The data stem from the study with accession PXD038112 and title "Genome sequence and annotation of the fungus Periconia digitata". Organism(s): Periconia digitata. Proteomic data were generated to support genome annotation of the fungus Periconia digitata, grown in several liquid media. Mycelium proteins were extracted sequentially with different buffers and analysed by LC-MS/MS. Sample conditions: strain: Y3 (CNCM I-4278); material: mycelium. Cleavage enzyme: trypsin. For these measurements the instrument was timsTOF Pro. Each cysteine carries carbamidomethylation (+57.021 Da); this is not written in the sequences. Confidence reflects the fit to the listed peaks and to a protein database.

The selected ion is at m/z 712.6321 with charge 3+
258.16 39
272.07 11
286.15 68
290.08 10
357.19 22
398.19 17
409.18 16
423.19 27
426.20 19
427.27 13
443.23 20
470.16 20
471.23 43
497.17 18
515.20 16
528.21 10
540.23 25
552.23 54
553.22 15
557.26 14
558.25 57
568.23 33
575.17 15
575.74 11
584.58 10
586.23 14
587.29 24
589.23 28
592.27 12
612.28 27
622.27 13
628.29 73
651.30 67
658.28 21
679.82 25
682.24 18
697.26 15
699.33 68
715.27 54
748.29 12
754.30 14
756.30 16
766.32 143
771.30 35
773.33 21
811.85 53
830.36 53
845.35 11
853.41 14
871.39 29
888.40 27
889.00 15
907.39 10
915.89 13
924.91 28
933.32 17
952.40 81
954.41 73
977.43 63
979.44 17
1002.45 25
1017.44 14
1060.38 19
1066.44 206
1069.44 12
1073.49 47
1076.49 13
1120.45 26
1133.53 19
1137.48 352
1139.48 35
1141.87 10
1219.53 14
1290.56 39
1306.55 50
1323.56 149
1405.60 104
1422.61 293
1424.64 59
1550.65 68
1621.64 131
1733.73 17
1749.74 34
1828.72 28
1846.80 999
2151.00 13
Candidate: ECPQAECGAGVFMAAMHNR
Confidence in the match: firm
Formula: C86H134N28O28S4; Calculated monoisotopic mass: 2134.8805 Da; Precursor mass error: -2.8 ppm; Bonds covered: 12 of 18; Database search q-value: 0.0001; Source protein: Ubiquitin-like domain-containing protein (PDIGIT_LOCUS8171, A0A9W4UG45); Protein positions: 120-138; Protein's organism: Periconia digitata; Residues the ladder does not order: E1-C2, C7-A9, M16-R19
Assigned peaks:
y17	1846.80
y5	628.29
y6	699.33
y14	1550.65
y8	977.43
b6	715.27
y7	830.36
y16	1749.74
y4-NH3	540.23
b10	1060.38
y10	1133.53
b4-H2O	497.17
b4	515.20
b6-H2O	697.26
b5	586.23
y4	557.26
y9	1076.49
b2-H2O	272.07
b2	290.08